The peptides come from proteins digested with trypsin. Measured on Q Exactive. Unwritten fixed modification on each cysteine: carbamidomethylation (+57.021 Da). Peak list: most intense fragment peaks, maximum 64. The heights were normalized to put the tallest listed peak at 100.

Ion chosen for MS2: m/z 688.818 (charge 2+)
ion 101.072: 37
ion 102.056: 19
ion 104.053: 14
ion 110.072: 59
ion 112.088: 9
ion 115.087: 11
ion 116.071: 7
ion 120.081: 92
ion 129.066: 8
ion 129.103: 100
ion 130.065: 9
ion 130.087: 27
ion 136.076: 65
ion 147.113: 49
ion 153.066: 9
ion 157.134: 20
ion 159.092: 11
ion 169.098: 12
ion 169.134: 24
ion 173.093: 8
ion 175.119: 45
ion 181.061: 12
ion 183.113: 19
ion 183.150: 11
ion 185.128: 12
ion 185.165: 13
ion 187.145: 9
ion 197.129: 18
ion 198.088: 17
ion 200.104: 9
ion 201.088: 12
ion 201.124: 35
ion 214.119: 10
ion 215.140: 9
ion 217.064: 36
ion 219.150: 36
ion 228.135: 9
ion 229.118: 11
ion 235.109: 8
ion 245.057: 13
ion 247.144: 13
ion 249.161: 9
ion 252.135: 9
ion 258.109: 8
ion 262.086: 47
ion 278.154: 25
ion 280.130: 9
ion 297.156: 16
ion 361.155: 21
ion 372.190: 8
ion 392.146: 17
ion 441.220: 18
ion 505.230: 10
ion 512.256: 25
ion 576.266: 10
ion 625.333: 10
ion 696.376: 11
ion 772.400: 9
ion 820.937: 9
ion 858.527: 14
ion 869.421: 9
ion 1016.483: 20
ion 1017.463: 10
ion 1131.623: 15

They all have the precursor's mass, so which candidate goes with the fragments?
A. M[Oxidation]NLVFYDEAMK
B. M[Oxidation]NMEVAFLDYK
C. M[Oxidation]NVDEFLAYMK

C; M[Oxidation]NVDEFLAYMK.

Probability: 0.99
Annotation: 102.056 [E immonium], 104.053 [M immonium], 120.081 [F immonium], 129.103 [y1-H2O], 130.087 [y1-NH3], 136.076 [Y immonium], 147.113 [y1], 198.088 [b2-CH4SO], 245.057 [b2-NH3], 262.086 [b2], 278.154 [y2], 297.156 [b3-CH4SO], 361.155 [b3], 392.146 [internal DEF], 441.220 [y3], 505.230 [internal DEFL], 512.256 [y4], 625.333 [y5], 772.400 [y6], 1016.483 [y8]